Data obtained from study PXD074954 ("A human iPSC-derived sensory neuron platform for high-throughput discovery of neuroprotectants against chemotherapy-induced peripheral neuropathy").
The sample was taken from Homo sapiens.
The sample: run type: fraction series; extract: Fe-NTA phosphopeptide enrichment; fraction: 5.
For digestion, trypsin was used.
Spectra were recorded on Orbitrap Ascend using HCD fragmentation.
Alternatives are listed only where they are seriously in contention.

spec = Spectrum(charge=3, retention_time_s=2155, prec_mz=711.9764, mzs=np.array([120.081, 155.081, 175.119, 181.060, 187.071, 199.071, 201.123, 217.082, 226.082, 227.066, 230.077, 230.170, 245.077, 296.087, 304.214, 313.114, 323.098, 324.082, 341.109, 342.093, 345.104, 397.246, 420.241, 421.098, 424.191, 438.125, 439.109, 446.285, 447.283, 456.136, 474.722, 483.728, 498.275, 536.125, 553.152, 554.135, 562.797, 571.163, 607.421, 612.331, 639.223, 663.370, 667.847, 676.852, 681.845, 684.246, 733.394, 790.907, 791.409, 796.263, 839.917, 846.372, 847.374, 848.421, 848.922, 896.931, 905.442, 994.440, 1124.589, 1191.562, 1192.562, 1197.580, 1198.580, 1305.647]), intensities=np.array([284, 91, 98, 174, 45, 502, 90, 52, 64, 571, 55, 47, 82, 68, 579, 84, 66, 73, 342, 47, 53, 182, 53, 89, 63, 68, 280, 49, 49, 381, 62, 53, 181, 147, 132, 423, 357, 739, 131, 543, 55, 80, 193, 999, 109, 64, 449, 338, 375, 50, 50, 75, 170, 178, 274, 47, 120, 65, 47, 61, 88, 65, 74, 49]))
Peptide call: [Acetyl]-S[Phospho]DNDDIEVESDADK[TMTpro]R
Certainty: very high, 99%
Molecular formula: C76[13C]7H134N21[15N]2O40P
Matched intensity: 69%
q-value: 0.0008
Taxon: Homo sapiens
Precursor neutral mass: 2132.907 Da
Peak annotations:
* 676.852 = y9(2+)
* 571.163 = b5-H3PO4
* 304.214 = y2(2+)
* 227.066 = b2-H3PO4
* 612.331 = y8(2+)
* 199.071 = internal-ES-H2O
* 733.394 = y10(2+)
* 456.136 = b4-H3PO4
* 791.409 = y11(2+) iso1
* 562.797 = y7(2+)
* 341.109 = b3-H3PO4
* 790.907 = y11(2+)
* 848.922 = y12(2+) iso1
* 667.847 = y9-H2O(2+)
* 397.246 = y4(2+)
* 498.275 = y6(2+)
* 848.421 = y12(2+)
* 607.421 = y2
* 905.442 = y13(2+)
* 175.119 = y1
* 684.246 = b6-H3PO4
* 230.077 = internal-DN
* 345.104 = internal-DND
* 217.082 = internal-ES
* 896.931 = y13-NH3(2+)
* 1124.589 = y7
* 187.071 = internal-DA